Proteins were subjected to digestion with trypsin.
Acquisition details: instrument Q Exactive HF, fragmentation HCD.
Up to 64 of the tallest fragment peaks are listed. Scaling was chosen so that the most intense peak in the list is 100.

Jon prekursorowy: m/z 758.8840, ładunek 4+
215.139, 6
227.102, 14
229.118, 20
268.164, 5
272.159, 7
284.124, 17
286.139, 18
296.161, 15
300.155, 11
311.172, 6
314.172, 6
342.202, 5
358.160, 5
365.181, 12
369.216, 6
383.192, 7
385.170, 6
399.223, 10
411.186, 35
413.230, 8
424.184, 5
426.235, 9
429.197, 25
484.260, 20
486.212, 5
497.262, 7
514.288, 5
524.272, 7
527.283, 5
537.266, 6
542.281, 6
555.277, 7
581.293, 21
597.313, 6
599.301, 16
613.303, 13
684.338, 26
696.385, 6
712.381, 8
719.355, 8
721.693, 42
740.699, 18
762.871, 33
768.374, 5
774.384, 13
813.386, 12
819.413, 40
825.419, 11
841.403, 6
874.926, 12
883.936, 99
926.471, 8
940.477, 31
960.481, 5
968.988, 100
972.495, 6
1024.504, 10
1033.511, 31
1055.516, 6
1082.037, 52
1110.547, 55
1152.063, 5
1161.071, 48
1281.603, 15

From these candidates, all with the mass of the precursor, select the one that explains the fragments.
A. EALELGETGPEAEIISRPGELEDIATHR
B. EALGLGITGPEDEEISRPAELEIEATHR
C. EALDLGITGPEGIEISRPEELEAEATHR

Option C, EALDLGITGPEGIEISRPEELEAEATHR.

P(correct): 99%
Peak labels: 215.139: internal IT, 227.102: internal PE, 229.118: internal LD, 272.159: internal GIT, 284.124: internal GPE, 286.139: internal DLG, 296.161: b3-H2O, 300.155: internal ALD, 314.172: b3, 342.202: internal LDL, 385.170: internal TGPE, 399.223: internal LDLG, 411.186: b4-H2O, 429.197: b4, 484.260: y4, 514.288: a5, 524.272: b5-H2O, 542.281: b5, 581.293: b6-H2O, 599.301: b6, 613.303: y5, 684.338: y6, 712.381: b7, 719.355: y12 2+, 721.693: y19 3+, 740.699: y20 3+, 762.871: y13 2+, 774.384: y21 3+, 813.386: y7, 819.413: y14 2+, 874.926: y15-H2O 2+, 883.936: y15 2+, 926.471: y8, 940.477: y16 2+, 960.481: y17-NH3 2+, 968.988: y17 2+, 1024.504: y18-H2O 2+, 1033.511: y18 2+, 1055.516: y9, 1082.037: y19 2+, 1110.547: y20 2+, 1152.063: y21-H2O 2+, 1161.071: y21 2+, 1281.603: y11